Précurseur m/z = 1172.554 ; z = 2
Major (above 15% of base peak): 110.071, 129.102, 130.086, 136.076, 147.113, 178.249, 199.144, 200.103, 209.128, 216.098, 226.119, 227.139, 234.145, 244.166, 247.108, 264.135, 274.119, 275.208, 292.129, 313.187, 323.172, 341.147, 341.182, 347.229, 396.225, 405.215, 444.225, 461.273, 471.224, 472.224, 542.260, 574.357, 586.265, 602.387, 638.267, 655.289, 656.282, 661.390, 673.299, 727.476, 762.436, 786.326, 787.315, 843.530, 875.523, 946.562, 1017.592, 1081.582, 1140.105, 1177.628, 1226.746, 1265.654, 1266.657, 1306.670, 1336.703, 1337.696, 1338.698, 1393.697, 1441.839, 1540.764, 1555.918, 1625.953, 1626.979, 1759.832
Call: [+26.0157]-VTNMNSMFSEC[+57.0215]AALTSLNLSK
Estimated confidence: 0.90
Calculated monoisotopic mass: 2343.0909 Da | Backbone bonds with an ion: 19 of 20 | Precursor neutral mass: 2343.093 Da
Assignments: y1-18 at 129.102 | y1-17 at 130.086 | y1 at 147.113 | a2 at 199.144 | b2-18 at 209.128 | int TN at 216.098 | b2 at 227.139 | y2 at 234.145 | a3 at 313.187 | b3-18 at 323.172 | b3 at 341.182 | y3 at 347.229 | a4 at 444.225 | y4 at 461.273 | b4 at 472.224 | y5 at 574.357 | b5 at 586.265 | b6-18 at 655.289 | y6 at 661.390 | b6 at 673.299 | y7 at 762.436 | b7-18 at 786.326 | b7-17 at 787.315 | y8 at 875.523 | y9 at 946.562 | y10 at 1017.592 | y11 at 1177.628 | y12 at 1306.670 | y13 at 1393.697 | y14 at 1540.764

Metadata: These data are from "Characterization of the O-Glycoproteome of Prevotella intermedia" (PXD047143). Biological source: Prevotella intermedia ATCC 25611 = DSM 20706. Proteolysis: trypsin. The instrument was Orbitrap Fusion Lumos.